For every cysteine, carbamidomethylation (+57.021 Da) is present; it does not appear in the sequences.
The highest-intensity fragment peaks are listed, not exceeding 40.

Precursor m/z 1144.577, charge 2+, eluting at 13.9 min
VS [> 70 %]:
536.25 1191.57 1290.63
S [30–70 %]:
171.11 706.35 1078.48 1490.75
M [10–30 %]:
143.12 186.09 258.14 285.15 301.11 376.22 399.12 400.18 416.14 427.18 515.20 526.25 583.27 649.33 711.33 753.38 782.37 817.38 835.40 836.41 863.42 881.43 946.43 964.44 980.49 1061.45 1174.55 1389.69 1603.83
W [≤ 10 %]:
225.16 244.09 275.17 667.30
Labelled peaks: 275.17 -> y2; 376.22 -> y3; 536.25 -> y4; 649.33 -> y5; 706.35 -> y6; 835.40 -> y7; 964.44 -> y8; 1078.48 -> y9; 1191.57 -> y10; 1290.63 -> y11; 1389.69 -> y12; 1490.75 -> y13; 1603.83 -> y14; 171.11 -> b2; 258.14 -> y2-NH3; 817.38 -> y7-H2O; 946.43 -> y8-H2O; 1061.45 -> y9-NH3; 1174.55 -> y10-NH3; 667.30 -> b7-H2O; 881.43 -> b9-H2O; 980.49 -> b10-H2O; 143.12 -> a2; 186.09 -> internal-GQ; 244.09 -> internal-QD; 285.15 -> internal-VGQ; 301.11 -> internal-GQD; 400.18 -> internal-VGQD; 416.14 -> internal-GQDD
Candidate peptides: {"VAVGQDDLTVVLNEEGICTQK": "almost certain"}
PTMs: only the fixed ones | Calculated monoisotopic mass: 2287.1366 Da | Intensity explained: 84% | Order not shown by the fragments: V1-A2, V3-D7, Q20-K21

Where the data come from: The protein sample was treated with trypsin for digestion. The spectra were recorded on Orbitrap Fusion Lumos.